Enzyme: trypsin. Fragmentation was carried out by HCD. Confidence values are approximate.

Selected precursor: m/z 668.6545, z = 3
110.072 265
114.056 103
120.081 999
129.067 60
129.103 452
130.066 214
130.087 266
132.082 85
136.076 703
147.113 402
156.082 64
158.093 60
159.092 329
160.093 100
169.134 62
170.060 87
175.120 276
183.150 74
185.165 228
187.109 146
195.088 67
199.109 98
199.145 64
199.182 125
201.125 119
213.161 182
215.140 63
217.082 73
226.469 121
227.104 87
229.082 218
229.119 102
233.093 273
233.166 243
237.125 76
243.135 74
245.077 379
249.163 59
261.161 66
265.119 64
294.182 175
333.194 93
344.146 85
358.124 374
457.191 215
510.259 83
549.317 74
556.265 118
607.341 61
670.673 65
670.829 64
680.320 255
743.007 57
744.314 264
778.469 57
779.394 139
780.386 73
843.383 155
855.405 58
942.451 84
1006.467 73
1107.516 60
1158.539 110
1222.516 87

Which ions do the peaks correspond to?
175.12	y1
510.26	y4
744.31	y6
843.38	y7
1006.47	y8
1107.52	y9
1222.52	y10
114.06	b1
229.08	b2
358.12	b3
457.19	b4
556.27	b5
158.09	y1-NH3
680.32	y6-CH4SO
779.39	y7-CH4SO
942.45	y8-CH4SO
344.15	internal DEV
120.08	imm(F)
136.08	imm(Y)

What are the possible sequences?
(+42.01)-ADEVVLLDTYVSM(+15.99)FGMR (0.95)

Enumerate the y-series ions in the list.
y1, y4, y6, y7, y8, y9 and y10.